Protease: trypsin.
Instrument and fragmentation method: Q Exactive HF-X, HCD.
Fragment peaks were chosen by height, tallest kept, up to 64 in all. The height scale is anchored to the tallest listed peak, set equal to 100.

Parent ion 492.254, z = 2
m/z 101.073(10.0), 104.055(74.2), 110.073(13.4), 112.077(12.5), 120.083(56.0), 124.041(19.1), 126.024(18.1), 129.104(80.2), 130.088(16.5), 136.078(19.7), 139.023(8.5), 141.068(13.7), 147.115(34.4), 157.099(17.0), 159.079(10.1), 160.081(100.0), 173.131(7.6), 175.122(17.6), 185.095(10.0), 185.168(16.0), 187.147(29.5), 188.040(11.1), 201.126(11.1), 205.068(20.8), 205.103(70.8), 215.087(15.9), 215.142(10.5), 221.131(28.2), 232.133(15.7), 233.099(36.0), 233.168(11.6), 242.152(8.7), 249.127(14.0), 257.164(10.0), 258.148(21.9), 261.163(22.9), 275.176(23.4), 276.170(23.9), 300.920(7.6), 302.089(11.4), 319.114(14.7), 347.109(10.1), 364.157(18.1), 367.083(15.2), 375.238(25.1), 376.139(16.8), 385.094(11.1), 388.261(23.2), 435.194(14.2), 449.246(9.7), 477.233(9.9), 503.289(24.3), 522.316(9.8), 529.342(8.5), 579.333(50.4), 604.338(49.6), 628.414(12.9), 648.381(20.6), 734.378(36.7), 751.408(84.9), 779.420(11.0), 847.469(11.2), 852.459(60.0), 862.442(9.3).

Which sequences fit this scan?
MTFTDLQK
Est. probability: 99%

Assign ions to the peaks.
Q immonium 101.07 | M immonium 104.06 | F immonium 120.08 | y1-18 129.10 | y1-17 130.09 | y1 147.12 | a2 205.10 | b2-18 215.09 | int. TF-28 221.13 | b2 233.10 | int. LQ 242.15 | int. TF 249.13 | y2-18 257.16 | y2-17 258.15 | y2 275.18 | int. FTD 364.16 | y3 388.26 | y4 503.29 | y5 604.34 | y6-17 734.38 | y6 751.41 | y7 852.46

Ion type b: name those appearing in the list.
b2.

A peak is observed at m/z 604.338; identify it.
The identity of the m/z 604.338 peak is y5: the last 5 residues (TDLQK), charge 1+.

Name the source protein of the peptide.
Nitroreductase family protein (KII88_07520, A0AB35G0W0, Leuconostoc gelidum), residues 1 to 8; it is shared, with other genes numbering 1.

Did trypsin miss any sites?
There are none.